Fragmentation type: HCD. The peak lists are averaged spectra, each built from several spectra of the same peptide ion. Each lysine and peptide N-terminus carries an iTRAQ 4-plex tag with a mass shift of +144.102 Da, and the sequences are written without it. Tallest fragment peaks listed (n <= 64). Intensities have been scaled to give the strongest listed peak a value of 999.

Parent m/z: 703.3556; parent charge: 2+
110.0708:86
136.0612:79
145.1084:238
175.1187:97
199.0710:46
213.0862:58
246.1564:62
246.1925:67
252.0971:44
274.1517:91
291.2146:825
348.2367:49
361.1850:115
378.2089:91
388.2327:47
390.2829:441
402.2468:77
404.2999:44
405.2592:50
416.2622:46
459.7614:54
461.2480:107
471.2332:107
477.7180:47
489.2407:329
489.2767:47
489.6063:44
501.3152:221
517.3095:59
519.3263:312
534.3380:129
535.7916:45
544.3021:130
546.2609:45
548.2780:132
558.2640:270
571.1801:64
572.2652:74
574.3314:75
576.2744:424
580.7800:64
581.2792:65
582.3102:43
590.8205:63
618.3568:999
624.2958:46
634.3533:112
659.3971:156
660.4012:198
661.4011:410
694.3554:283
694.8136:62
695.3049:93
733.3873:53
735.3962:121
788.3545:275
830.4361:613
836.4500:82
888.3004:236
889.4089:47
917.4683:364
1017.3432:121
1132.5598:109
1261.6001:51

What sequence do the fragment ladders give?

For precursor m/z 703.3556 and charge 2+: neutral mass 1404.697 Da.

For the y series, read from the C-terminus and start from water plus a proton (19.018):
y1 175.1187: +156.1009 = R
y3 416.2622: +241.1435 = possibly L/I + Q (order not shown)
y4 517.3095: +101.0473 = T
y5 618.3568: +101.0473 = T
y6 733.3873: +115.0305 = D
y7 830.4361: +97.0488 = P
y8 917.4683: +87.0322 = S
y10 1132.5598: +215.0915 = possibly N + T, or Q + S (order not shown)
From: last y ion; to: whole peptide (MH+); difference: 273.14 = E with the terminal +144.10

In the b series, reading runs from the N-terminus and begins at a proton (1.007):
b1 274.1517: +273.1444 = E with the terminal +144.10
b2 361.1850: +87.0333 = S
b3 489.2407: +128.0557 = Q
b4 576.2744: +87.0337 = S
b6 788.3545: +212.0801 = possibly D + P (order not shown)
b7 889.4089: +101.0544 = T

Result: ESQSPDTT[241.1435]R, incomplete where a mass is shown.

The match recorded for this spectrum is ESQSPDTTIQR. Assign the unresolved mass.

IQ accounts for the 241.1435 gap (calc. 241.143).
Calculated mass 1404.697 Da; observed 1404.697 Da.

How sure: 0.99
Labelled peaks:
- 145.1084: tag ion
- 175.1187: y1
- 213.0862: internal-PD
- 246.1564: a1
- 274.1517: b1
- 361.1850: b2
- 416.2622: y3
- 461.2480: a3
- 471.2332: b3-H2O
- 489.2407: b3
- 517.3095: y4
- 548.2780: a4
- 558.2640: b4-H2O
- 576.2744: b4
- 618.3568: y5
- 694.3554: p-H2O++
- 733.3873: y6
- 788.3545: b6
- 830.4361: y7
- 889.4089: b7
- 917.4683: y8
- 1132.5598: y10